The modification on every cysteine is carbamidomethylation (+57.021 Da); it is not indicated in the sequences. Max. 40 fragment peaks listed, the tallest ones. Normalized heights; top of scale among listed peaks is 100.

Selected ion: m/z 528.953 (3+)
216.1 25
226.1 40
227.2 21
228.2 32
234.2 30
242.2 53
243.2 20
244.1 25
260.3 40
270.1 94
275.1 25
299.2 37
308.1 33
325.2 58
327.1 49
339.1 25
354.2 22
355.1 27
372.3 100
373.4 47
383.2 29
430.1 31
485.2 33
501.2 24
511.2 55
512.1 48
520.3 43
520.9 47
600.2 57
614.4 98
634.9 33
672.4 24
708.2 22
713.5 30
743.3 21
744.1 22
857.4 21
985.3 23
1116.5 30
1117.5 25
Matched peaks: 372.3: y(3), 600.2: b(6), 242.2: b(3), 485.2: y(4), 1116.5: y(9), 355.1: y(3)-NH3, 1117.5: y(9) iso1, 275.1: y(2), 672.4: y(11)++, 985.3: y(8), 354.2: y(3)-H2O, 708.2: y(12)++, 743.3: y(13)++
Likeliest peptide: VAAVQMEDQQLPKK
Estimated confidence: 99%
Next best: none
Bonds covered: 8 of 13
Source protein: 2-methylisocitrate lyase (mmgF, P54528)
Protein positions: 115-128
Order not shown by the fragments: V4-Q5, E7-Q10

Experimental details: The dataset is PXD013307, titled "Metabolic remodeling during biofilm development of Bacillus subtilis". Sample from Bacillus subtilis subsp. subtilis NCIB 3610 = ATCC 6051 = DSM 10. Conditions of this sample: strain: NCIB 3610; material: pellicle biofilm cells; time: 28 h. Protein digestion was performed with trypsin. Fragmentation by HCD. Expect fragment mass errors of up to 0.5 m/z.